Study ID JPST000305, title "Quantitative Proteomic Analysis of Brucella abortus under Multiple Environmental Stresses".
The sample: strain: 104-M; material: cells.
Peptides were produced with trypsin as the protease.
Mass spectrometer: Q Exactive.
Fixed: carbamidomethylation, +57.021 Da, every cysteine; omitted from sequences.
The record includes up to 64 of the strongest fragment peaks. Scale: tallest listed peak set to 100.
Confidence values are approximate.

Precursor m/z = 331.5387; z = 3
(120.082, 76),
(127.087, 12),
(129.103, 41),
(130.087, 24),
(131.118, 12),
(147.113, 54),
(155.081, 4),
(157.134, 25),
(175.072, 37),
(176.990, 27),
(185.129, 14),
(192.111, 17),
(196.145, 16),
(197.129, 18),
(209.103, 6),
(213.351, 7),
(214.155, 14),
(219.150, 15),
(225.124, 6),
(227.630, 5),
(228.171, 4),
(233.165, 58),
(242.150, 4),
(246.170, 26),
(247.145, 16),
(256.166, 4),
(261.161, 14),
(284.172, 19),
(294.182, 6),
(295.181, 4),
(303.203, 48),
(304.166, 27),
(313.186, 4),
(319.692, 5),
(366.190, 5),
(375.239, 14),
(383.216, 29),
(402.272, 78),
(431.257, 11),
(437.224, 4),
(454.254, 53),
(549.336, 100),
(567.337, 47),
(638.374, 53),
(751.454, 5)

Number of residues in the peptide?
The peptide has 9 residues.

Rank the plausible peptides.
IQLALAHAR
Probability: 0.99
Also possible: n/a

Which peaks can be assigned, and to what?
383.216  y3
192.111  y3++
454.254  y4
227.630  y4++
567.337  y5
284.172  y5++
638.374  y6
319.692  y6++
751.454  y7
242.150  b2
366.190  y3-NH3
437.224  y4-NH3
225.124  b2-NH3
214.155  a2
256.166  int. ALA
313.186  int. QLA

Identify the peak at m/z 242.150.
The ion b2 gives the peak at m/z 242.150; it corresponds to the first 2 residues (IQ), charge 1+.

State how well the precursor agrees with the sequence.
The m/z calculates to 331.5382, so the error is +1.6 ppm.

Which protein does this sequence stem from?
Hypothetical peptidase (BruAb1_1746, Q57BC0), residues 258 to 266.